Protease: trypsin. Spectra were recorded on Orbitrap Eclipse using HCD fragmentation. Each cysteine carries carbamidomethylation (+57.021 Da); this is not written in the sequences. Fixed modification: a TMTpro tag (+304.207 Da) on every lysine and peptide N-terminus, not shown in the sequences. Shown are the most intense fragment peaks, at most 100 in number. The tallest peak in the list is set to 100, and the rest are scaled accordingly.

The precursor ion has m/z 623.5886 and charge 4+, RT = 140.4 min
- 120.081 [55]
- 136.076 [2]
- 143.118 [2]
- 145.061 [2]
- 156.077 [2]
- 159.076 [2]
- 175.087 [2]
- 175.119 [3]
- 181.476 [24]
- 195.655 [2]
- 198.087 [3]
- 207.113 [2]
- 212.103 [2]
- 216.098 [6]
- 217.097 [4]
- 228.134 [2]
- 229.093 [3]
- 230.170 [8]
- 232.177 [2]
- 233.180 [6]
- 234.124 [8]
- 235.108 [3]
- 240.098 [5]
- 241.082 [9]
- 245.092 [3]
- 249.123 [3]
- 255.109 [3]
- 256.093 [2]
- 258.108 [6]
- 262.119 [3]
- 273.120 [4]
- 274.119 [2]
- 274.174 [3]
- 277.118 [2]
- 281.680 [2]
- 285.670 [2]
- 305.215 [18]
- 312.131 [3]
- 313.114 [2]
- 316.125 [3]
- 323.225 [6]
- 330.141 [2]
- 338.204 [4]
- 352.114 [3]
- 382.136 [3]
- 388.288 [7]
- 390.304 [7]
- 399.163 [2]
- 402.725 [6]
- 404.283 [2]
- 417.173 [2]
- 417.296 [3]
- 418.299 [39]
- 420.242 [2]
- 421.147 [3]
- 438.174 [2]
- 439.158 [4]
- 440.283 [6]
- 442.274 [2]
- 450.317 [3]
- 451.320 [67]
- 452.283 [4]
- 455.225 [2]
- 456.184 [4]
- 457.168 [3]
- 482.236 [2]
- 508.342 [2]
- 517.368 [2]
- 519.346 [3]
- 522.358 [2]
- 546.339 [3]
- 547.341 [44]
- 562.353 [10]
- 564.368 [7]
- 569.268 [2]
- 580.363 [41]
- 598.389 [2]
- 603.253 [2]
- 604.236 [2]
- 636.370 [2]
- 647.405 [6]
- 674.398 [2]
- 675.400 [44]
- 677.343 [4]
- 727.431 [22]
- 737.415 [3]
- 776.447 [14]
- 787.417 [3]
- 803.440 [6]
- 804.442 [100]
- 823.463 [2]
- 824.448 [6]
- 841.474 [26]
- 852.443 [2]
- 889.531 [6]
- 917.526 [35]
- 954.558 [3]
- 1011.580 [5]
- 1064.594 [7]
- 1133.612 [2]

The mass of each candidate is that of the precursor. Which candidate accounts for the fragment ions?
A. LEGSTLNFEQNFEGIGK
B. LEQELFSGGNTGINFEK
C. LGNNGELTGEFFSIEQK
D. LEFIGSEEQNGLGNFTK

B, i.e. LEQELFSGGNTGINFEK. b and y ion matches: 5 for A, 12 for B, 2 for C and 3 for D.

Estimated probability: 0.99
Assigned peaks: 451.320 y1; 580.363 y2; 727.431 y3; 841.474 y4; 954.558 y5; 1011.580 y6; 418.299 b1; 547.341 b2; 675.400 b3; 804.442 b4; 917.526 b5; 1064.594 b6; 562.353 y2-H2O; 281.680 y2-H2O++; 823.463 y4-H2O; 824.448 y4-NH3; 787.417 b4-NH3; 1133.612 b7-H2O; 390.304 a1; 519.346 a2; 647.405 a3; 776.447 a4; 889.531 a5; 145.061 internal SG; 159.076 internal TG; 198.087 internal NT-H2O; 207.113 internal FS-CO; 216.098 internal NT; 217.097 internal FS-H2O; 228.134 internal IN; 229.093 internal GGN; 234.124 internal NF-CO; 235.108 internal FS; 240.098 internal EQ-H2O; 249.123 internal FE-CO; 255.109 internal GNT-H2O; 258.108 internal EQ; 262.119 internal NF; 273.120 internal GNT; 277.118 internal FE; 316.125 internal SGGN; 330.141 internal GGNT; 120.081 imm(F); 305.215 cleaved tag